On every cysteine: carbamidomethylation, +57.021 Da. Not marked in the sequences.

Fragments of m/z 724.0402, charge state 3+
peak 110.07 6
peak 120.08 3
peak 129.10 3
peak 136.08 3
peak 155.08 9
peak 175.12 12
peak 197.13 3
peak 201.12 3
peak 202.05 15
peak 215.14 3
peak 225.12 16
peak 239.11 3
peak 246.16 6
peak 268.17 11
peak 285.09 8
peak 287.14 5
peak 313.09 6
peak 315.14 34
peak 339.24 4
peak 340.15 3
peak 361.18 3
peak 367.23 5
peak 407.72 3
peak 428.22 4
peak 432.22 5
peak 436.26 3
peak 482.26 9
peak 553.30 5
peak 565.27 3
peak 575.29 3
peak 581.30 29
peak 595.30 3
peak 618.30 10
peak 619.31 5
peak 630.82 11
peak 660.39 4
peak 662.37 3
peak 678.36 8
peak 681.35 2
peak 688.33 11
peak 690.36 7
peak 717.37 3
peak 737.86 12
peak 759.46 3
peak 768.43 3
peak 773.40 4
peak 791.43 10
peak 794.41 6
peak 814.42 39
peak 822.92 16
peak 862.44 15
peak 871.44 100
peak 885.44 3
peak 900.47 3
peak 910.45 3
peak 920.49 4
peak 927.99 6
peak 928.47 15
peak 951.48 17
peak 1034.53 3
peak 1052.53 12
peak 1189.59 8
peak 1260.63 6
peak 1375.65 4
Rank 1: (+42.01)-CILPGLVDAHTHPVWAGER
How sure: 0.90
Alternatives: none close
Mods: acetylation on the N-terminus
Molecular formula: C97H148N28O27S
Calculated mass: 2169.0789 Da
Precursor mass error: +9.1 ppm
Matched intensity: 66%
Bonds covered: 16 of 18
Protein match: Probable imidazolonepropionase (AMDHD1, Q96NU7)
Location: 78-96
Peak identities:
imm(H) 110.07
internal PG 155.08
y1 175.12
internal PV 197.13
internal HT 239.11
internal LPG 268.17
y3 361.18
internal PGLV 367.23
y7 2+ 407.72
y4 432.22
internal PGLVD 482.26
internal PGLVDA 553.30
y16 3+ 581.30
y10 2+ 595.30
y5 618.30
y11 2+ 630.82
y12 2+ 688.33
y6 717.37
y13 2+ 737.86
y14 2+ 794.41
y7 814.42
y15 2+ 822.92
y16-H2O 2+ 862.44
y16 2+ 871.44
y17 2+ 927.99
y8 951.48
y9-H2O 1034.53
y9 1052.53
y10 1189.59
y11 1260.63
y12 1375.65

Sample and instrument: The sample derives from Homo sapiens. Proteolysis: trypsin. Precursors were fragmented using HCD.